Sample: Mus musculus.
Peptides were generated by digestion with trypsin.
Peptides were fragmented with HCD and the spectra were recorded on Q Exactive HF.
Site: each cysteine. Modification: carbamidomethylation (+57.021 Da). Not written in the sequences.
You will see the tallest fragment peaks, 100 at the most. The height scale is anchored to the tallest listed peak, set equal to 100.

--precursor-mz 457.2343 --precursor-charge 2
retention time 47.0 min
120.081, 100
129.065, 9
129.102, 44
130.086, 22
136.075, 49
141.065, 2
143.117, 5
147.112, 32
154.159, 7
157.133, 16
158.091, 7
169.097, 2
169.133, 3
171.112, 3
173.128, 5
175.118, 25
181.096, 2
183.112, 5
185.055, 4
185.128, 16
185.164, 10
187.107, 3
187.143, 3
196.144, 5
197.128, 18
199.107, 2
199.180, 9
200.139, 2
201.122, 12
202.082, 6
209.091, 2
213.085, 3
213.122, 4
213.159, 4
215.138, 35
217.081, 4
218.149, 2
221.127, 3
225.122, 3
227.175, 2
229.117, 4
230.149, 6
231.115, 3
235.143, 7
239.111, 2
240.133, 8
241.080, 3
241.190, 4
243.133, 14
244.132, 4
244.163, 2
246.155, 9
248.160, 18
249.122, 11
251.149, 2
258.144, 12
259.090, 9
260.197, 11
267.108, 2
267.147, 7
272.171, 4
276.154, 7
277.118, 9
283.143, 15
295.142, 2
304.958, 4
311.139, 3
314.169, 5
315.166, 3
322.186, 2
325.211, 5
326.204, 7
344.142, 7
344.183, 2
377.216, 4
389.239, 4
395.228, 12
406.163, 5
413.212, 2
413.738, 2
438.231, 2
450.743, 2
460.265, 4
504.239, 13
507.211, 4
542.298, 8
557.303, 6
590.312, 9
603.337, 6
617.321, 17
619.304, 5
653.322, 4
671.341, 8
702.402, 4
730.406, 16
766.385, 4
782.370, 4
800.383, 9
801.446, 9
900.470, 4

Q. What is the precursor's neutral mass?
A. Taking the proton mass 1.00728 off the m/z and then multiplying by 2 gives 912.454 Da.

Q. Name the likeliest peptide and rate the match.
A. LEEFFTK
Conf.: high
Close rivals: IEEFFTK (very low)
I/L variants: identical fragment masses.

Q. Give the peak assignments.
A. 120.081 -> imm(F), 129.102 -> y1-H2O, 130.086 -> y1-NH3, 147.112 -> y1, 215.138 -> a2, 225.122 -> b2-H2O, 230.149 -> y2-H2O, 243.133 -> b2, 248.160 -> y2, 344.183 -> a3, 377.216 -> y3-H2O, 395.228 -> y3, 406.163 -> internal-EEF, 542.298 -> y4, 653.322 -> y5-H2O, 671.341 -> y5, 782.370 -> y6-H2O, 800.383 -> y6
Looks chimeric with: LALLEEAR/2 at m/z 457.77, with 175.118 -> y1, 185.128 -> b2, 246.155 -> y2, 504.239 -> y4, 617.321 -> y5, 730.406 -> y6, 801.446 -> y7